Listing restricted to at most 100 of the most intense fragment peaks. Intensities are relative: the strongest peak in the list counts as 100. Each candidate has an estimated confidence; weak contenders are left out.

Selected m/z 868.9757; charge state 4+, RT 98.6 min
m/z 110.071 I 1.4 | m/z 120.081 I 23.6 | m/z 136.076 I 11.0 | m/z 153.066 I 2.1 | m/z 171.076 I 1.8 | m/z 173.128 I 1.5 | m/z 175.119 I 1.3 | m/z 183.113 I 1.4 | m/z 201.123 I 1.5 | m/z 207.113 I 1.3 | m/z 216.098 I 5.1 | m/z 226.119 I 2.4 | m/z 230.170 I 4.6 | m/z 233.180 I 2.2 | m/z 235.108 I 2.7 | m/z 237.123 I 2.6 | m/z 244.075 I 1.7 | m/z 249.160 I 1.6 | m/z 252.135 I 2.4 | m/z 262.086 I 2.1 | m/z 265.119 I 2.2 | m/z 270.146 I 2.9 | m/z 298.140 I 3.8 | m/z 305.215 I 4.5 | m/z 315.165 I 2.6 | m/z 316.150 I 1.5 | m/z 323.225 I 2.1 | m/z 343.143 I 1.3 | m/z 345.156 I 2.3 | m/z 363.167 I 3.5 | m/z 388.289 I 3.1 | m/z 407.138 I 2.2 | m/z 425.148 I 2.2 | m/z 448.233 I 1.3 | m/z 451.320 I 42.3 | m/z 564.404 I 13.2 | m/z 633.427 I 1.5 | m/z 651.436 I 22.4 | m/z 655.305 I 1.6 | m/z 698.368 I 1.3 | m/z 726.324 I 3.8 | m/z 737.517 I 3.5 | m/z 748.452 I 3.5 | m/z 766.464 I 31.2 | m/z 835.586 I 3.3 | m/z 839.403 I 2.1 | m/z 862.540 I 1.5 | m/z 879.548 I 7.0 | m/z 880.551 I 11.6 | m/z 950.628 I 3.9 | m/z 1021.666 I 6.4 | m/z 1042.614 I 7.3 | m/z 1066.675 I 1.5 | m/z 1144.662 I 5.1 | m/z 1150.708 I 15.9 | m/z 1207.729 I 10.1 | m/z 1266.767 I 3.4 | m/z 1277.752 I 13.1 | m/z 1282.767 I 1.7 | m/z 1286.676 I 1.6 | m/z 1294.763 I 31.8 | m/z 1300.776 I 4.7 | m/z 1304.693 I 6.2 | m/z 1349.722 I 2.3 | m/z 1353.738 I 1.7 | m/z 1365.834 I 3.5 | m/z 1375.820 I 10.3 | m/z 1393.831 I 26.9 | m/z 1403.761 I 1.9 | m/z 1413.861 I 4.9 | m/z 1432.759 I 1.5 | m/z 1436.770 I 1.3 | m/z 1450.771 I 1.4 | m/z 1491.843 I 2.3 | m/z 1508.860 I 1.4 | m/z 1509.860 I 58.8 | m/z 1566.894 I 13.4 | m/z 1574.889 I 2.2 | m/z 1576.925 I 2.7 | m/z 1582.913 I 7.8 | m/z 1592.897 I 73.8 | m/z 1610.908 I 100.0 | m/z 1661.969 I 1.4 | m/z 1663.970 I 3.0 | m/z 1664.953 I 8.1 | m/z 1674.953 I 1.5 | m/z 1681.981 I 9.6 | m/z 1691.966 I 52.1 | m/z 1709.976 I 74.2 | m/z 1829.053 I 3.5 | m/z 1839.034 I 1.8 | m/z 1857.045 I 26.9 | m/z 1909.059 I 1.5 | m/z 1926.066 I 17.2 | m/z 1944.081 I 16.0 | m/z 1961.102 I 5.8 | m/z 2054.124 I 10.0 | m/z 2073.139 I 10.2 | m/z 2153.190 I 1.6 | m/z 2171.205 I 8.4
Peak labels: {"451.320": "y1 +K(tmtpro)", "564.404": "y2 +L", "651.436": "y3 +S", "766.464": "y4 +D", "879.548": "y5 +L", "1042.614": "y6 +Y", "737.517": "b1 +(tmtpro)-K(tmtpro)", "950.628": "b3 +VN", "1021.666": "b4 +A", "1150.708": "b5 +E", "1207.729": "b6 +G", "1294.763": "b7 +S", "1393.831": "b8 +V", "1508.860": "b9 +D", "633.427": "y3-H2O", "748.452": "y4-H2O", "1375.820": "b8-H2O", "1491.843": "b9-NH3", "2054.124": "b14-NH3", "2153.190": "b15-NH3", "1266.767": "a7", "1365.834": "a8", "173.128": "int(TV-CO)", "183.113": "int(TV-H2O)", "201.123": "int(TV)", "207.113": "int(FS-CO)", "216.098": "int(SQ)", "235.108": "int(FS)", "237.123": "int(TY-CO)", "244.075": "int(C(cam)T-H2O)", "262.086": "int(C(cam)T)", "265.119": "int(TY)", "298.140": "int(VDT-H2O)", "315.165": "int(SQV)", "316.150": "int(VDT)", "345.156": "int(FSQ-H2O)", "363.167": "int(FSQ)", "407.138": "int(C(cam)TY-H2O)", "425.148": "int(C(cam)TY)", "120.081": "F immonium", "136.076": "Y immonium", "305.215": "tag ion"}
What it could be:
#1 (tmtpro)-K(tmtpro)VNAEGSVDTVFSQVC(cam)TYLDSLK(tmtpro) - 0.99
Elemental formula: C135[13C]21H253N31[15N]6O48S
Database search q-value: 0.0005
Observed mass: 3471.874 Da
Stretches of unproven order: V2-N3, T10-T17

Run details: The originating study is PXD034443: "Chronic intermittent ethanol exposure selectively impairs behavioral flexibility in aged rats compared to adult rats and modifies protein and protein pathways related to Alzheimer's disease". The sample analysed here came from Rattus norvegicus. The sample: material: hippocampus; time: young adult (8 weeks old at start); tmt mix: ethanol gavage and water gavage rats; fraction: 14. The digest was prepared with trypsin. The instrument used was Q Exactive HF.